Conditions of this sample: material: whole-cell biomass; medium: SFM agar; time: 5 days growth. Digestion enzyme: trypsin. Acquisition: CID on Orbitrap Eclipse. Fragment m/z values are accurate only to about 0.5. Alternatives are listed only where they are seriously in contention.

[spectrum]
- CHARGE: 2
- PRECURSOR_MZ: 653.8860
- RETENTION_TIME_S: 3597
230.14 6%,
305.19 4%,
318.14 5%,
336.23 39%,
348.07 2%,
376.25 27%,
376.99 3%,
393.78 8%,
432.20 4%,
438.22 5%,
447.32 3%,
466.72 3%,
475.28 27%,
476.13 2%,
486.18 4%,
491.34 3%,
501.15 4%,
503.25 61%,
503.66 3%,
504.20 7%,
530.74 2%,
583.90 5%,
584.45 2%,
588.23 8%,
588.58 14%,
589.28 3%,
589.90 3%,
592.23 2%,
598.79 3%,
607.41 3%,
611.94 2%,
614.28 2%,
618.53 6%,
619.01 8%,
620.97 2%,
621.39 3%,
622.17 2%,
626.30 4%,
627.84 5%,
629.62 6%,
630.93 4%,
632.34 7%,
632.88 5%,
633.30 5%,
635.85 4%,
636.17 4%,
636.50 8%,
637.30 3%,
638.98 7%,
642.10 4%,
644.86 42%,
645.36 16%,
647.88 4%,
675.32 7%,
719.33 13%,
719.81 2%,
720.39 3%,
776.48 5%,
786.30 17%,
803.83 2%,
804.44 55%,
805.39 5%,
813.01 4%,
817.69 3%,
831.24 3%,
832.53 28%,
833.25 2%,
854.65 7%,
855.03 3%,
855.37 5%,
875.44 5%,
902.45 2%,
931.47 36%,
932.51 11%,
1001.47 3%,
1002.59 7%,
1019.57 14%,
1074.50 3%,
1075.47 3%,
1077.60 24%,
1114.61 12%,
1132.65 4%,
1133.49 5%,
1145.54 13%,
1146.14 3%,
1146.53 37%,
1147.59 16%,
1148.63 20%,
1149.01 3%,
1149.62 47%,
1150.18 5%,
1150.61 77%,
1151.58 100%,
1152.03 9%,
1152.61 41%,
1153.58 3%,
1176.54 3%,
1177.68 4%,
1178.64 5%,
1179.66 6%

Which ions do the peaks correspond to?
432.20 [y4], 503.25 [y5], 632.34 [y6], 719.33 [y7], 832.53 [y8], 931.47 [y9], 376.25 [b1], 475.28 [b2], 588.23 [b3], 675.32 [b4], 804.44 [b5], 875.44 [b6], 932.51 [b7], 1019.57 [b8], 1132.65 [b9], 614.28 [y6-H2O], 1001.47 [b8-H2O], 1114.61 [b9-H2O], 447.32 [a2], 776.48 [a5], 644.86 [parent-H2O²⁺], 476.13 [b2 iso1], 805.39 [b5 iso1]

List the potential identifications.
[+304.2071]-AVISEAGSLR
Confidence: 0.99

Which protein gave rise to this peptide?
Isocitrate dehydrogenase [NADP] (J4032_23620, A0ABY3WN71), residues 188 to 197 (shared; other genes: 1).

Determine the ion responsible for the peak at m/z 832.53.
At m/z 832.53 the ion is y8, which denotes the last 8 residues (ISEAGSLR), charge 1+.